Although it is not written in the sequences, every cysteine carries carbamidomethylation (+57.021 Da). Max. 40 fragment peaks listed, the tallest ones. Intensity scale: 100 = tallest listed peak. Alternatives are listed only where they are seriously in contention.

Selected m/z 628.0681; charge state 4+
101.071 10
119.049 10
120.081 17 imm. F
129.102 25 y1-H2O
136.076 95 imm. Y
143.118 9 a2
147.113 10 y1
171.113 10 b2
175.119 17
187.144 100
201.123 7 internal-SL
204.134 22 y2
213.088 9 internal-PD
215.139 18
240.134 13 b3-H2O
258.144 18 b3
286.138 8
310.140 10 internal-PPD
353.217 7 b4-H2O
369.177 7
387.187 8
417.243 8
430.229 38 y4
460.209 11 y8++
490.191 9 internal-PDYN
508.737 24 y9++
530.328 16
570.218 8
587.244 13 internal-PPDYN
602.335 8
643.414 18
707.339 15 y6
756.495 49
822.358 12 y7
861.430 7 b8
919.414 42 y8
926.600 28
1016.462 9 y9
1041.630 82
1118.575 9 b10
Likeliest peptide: LGSLVDEFKELVYPPDYNPEGK
Probability correct: 99%
PTMs: none
Monoisotopic mass: 2508.2424 Da
Share of listed intensity explained: 53%
Measured neutral mass: 2508.243 Da

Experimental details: Sample species: Homo sapiens. Sample details: material: fibroblast cells; treatment: interleukin 1-beta; extract: nuclear protein fraction; method: data-dependent LC-MS/MS, Q Exactive, label-free. Protein digestion was performed with trypsin. Fragmentation by HCD.